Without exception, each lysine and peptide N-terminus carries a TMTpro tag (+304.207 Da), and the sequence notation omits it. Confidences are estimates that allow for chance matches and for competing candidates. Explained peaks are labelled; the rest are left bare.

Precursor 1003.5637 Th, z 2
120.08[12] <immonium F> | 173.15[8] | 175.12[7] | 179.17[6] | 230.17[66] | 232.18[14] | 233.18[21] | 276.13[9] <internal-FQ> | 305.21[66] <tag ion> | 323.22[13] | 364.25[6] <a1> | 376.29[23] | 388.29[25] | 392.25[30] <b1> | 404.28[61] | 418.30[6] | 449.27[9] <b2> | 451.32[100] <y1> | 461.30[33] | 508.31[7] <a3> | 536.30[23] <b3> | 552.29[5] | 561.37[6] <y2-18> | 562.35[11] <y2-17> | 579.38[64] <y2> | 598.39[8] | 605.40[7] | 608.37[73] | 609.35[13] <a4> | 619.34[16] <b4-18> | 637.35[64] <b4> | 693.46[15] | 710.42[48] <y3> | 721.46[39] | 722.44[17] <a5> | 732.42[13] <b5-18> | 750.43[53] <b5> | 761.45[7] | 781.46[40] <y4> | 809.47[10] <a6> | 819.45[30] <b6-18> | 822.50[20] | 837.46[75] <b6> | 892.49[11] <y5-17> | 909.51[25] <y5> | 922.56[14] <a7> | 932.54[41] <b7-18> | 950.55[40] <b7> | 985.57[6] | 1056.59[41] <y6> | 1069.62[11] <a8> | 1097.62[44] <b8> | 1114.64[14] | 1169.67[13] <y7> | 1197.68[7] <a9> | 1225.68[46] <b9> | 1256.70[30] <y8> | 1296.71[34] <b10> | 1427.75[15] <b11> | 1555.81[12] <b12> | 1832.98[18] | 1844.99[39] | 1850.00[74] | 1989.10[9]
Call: SGSTISLFQAMQK
Confidence: 99%
Other contenders: none
Mods: only the fixed ones
Precursor error: -1.7 ppm
Matched intensity: 64%
Bonds covered: 12 of 12
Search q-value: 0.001
Termini: one end was not made by the enzyme

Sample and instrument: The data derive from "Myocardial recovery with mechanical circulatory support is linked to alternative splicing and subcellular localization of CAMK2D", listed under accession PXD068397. Biological source: Homo sapiens. Digestion enzyme: trypsin. Mass spectrometer used: Q Exactive HF-X. The software merged each recognised isotope cluster into one peak at charge 1.